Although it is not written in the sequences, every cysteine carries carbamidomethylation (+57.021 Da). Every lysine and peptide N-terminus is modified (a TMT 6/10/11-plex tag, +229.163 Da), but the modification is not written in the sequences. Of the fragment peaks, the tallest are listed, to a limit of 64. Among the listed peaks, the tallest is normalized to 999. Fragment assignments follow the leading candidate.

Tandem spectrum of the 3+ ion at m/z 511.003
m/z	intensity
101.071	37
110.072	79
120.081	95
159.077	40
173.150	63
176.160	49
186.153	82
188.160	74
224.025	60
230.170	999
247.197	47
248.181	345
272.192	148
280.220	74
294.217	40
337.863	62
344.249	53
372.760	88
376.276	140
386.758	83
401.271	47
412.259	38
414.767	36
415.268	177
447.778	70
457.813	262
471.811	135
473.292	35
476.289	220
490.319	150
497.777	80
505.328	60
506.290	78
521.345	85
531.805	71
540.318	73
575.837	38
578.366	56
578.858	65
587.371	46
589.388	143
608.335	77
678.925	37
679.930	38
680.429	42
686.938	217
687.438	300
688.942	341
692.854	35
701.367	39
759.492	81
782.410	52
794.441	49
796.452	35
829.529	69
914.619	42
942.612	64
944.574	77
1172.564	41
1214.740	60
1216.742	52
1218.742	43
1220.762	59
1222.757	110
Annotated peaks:
376.276	y1+
490.319	y2+
589.388	y3+
759.492	y5+
944.574	y7+
294.217	b1++
386.758	b3++
829.529	b4+
415.268	b4++
942.612	b5+
471.811	b5++
521.345	b6++
578.366	b7++
473.292	y2-NH3+
914.619	a5+
505.328	precursor-NH3+++
101.071	Q immonium
230.170	tag ion
First choice: KGQGIVNK
Chance of being right: 0.99
Next best: -
Chemical formula: C60[13C]12H126N15[15N]3O17
Calculated monoisotopic mass: 1529.9862 Da
Share of listed intensity explained: 38%
Protein: Nebulette (Nebl, Q0II04)

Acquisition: The sample originates from Mus musculus. Experimental condition: strain: C57BL/6J; material: heart left ventricle. Protease used: trypsin. Fragmentation by HCD; spectra measured on Q Exactive.